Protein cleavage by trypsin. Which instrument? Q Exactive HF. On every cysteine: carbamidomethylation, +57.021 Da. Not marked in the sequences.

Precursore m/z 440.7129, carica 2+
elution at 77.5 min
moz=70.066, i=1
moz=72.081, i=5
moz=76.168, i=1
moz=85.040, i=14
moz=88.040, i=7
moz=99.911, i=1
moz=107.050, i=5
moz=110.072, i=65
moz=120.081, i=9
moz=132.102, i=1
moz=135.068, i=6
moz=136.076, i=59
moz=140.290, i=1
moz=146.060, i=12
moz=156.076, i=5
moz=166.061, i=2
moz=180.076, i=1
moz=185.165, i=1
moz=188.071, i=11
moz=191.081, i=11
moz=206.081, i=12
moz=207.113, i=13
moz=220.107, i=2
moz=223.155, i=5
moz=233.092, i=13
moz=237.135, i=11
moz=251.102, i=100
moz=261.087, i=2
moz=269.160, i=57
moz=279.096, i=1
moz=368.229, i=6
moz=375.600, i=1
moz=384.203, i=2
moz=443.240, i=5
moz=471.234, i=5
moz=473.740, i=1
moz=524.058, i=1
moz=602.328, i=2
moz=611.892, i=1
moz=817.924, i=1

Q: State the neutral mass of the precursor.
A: Subtract 1.00728 from the m/z and multiply the result by 2: 879.411 Da.

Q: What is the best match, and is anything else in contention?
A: DYSFVHL
Certainty: 85%
Runners-up: something else [15%]

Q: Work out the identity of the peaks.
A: y1 +L at 132.102, y2 +H at 269.160, y3 +V at 368.229, y5 +SF at 602.328, b2 +DY at 279.096, b2-H2O at 261.087, a1 at 88.040, a2 at 251.102, int(VH) at 237.135, int(FVH) at 384.203, int(SFVH) at 471.234, immonium V at 72.081, immonium H at 110.072, immonium F at 120.081, immonium Y at 136.076

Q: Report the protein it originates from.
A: Uridylate kinase (URA6, P15700), residues 39 to 45.